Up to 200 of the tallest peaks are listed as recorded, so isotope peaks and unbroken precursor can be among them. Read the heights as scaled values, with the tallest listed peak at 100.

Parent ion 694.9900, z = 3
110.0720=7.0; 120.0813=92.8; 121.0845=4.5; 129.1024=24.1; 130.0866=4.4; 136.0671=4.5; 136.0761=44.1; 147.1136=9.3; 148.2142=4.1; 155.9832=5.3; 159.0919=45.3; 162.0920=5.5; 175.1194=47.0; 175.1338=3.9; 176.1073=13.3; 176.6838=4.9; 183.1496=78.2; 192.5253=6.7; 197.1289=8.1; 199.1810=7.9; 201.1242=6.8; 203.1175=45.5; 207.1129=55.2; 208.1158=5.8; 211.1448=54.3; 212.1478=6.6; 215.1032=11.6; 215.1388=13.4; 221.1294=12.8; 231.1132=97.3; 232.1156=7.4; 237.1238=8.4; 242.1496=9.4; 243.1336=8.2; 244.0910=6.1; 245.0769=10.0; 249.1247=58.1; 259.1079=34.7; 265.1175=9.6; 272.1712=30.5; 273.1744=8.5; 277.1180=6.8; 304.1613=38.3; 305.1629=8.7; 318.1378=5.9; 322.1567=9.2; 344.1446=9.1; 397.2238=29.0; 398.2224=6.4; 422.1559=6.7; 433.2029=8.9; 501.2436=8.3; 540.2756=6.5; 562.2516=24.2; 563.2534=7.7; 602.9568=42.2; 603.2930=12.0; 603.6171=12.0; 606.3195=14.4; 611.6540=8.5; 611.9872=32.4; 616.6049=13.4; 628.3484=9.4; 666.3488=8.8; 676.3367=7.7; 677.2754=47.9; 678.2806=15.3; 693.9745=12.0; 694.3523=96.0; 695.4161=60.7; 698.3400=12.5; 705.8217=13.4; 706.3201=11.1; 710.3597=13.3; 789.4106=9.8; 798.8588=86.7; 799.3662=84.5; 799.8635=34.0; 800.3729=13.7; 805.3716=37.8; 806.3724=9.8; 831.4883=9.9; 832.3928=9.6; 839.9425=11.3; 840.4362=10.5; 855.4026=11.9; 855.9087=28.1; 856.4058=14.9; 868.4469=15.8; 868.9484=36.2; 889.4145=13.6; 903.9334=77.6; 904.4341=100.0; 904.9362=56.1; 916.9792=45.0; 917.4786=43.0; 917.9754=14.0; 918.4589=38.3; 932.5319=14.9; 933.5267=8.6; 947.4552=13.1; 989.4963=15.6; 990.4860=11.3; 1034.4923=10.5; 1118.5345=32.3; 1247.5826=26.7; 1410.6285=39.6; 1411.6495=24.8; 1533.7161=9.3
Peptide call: [+42.0106]-SFPLWYEEALKDEEER
Posterior probability: 90%
Next best: -
Share of listed intensity explained: 55%
Bonds covered: 14 of 15
Protein's organism: Homo sapiens
Order not fixed by the main ion series: S1-F2
Identified fragments: 904.4341 is y14²⁺ 13C, 120.0813 is Imm-F, 798.8588 is y12²⁺, 799.3662 is y12²⁺ 13C, 183.1496 is internal PL-CO, 903.9334 is y14²⁺, 249.1247 is a2, 904.9362 is y14²⁺ 13C2, 211.1448 is internal PL, 677.2754 is y5, 175.1194 is y1, 159.0919 is Imm-W, 136.0761 is Imm-Y, 602.9568 is y14³⁺, 1410.6285 is y11, 304.1613 is y2, 918.4589 is y7, 805.3716 is y6, 259.1079 is b2-H2O, 799.8635 is y12²⁺ 13C2, 1118.5345 is y9, 397.2238 is internal PLW, 1247.5826 is y10, 562.2516 is y4, 989.4963 is y8, 678.2806 is y5 13C, 705.8217 is y11²⁺, 603.2930 is y14³⁺ 13C, 855.4026 is y13²⁺, 706.3201 is y11²⁺ 13C, 245.0769 is internal DE, 806.3724 is y6 13C, 433.2029 is y3, 305.1629 is y2 13C, 563.2534 is y4 13C, 277.1180 is b2, 422.1559 is internal YEE, 212.1478 is internal PL 13C, 121.0845 is Imm-F 13C

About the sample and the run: In terms of species, the sample is from Homo sapiens. The digest was prepared with trypsin. Precursor fragmentation: HCD.